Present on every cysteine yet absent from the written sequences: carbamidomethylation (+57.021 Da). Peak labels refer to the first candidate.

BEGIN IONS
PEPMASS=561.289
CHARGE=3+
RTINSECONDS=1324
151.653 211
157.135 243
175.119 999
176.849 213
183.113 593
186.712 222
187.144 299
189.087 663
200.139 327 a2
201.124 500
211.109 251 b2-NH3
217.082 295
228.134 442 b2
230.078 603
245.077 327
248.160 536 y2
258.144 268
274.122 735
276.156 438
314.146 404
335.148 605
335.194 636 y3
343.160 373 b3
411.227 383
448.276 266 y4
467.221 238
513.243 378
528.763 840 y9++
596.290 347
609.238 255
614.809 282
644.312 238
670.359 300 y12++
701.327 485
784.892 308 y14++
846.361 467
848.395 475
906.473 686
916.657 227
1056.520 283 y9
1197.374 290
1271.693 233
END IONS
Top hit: LNDIGLHNNQDISTK
Confidence in the match: 99%
Modified residues: none | Formula: C70H116N22O26 | Matched intensity: 27% | Cleavages seen: 7 of 14 | Neutral mass: 1680.845 Da

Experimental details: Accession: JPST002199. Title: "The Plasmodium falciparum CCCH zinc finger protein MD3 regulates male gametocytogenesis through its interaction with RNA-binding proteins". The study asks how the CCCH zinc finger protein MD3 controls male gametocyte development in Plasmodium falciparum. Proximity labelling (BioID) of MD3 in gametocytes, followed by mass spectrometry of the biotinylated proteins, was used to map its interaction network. The peptides result from digestion with trypsin. Acquired with HCD fragmentation.